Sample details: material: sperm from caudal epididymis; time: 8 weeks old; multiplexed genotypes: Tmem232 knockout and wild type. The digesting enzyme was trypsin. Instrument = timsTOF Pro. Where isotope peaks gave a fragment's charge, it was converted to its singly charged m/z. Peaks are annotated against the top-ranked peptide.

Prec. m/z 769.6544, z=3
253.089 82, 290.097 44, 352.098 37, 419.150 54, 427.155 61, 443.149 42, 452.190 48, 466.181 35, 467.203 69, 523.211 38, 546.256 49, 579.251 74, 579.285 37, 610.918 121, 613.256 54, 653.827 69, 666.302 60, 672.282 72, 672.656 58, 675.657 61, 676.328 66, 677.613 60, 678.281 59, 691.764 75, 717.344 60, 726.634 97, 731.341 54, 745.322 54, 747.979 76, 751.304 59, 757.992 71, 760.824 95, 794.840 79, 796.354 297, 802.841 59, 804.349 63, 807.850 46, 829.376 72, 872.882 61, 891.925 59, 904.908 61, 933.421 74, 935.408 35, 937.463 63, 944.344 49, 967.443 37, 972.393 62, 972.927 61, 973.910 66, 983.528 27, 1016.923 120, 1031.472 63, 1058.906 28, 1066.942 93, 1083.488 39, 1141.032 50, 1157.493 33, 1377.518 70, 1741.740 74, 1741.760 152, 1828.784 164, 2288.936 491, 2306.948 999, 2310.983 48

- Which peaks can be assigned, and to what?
  * 546.256 = y4
* 796.354 = y6 +SY
* 933.421 = y7 +H
* 467.203 = y7++
* 1157.493 = y9 +SH
* 579.251 = y9++
* 745.322 = y12++ +NAF
* 802.841 = y13++ +D
* 1741.740 = y14 +H
* 1828.784 = y15 +S
* 972.393 = y16++ +D
* 677.613 = y17+++ +S
* 726.634 = y18+++ +F

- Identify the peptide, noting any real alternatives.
  EFSDSHDNAFSHHSYQQDR (confidence 0.99)